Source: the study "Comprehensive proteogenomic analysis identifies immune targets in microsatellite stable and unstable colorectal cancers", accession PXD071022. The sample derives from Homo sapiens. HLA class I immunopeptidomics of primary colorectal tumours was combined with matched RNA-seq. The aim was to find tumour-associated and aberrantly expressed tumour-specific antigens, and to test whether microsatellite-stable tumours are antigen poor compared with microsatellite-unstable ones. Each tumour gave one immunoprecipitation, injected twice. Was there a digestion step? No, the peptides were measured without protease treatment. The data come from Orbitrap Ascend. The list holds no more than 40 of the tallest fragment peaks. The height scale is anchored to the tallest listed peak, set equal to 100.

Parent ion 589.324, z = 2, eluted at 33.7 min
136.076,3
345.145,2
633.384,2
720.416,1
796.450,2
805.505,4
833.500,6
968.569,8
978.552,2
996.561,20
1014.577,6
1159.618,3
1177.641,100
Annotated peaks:
mz,ion
345.145,y2 +YY
633.384,b5
720.416,b6 +S
833.500,b7 +L
996.561,b8 +Y
978.552,b8-18
805.505,a7
968.569,a8
1177.641,p
136.076,imm Y
Best candidate: RKYGKSLYY
Reliability: 0.99
Molecular formula: C56H84N14O14; Matched intensity: 93%; Precursor neutral mass: 1176.633 Da; Stretches of unproven order: R1-K5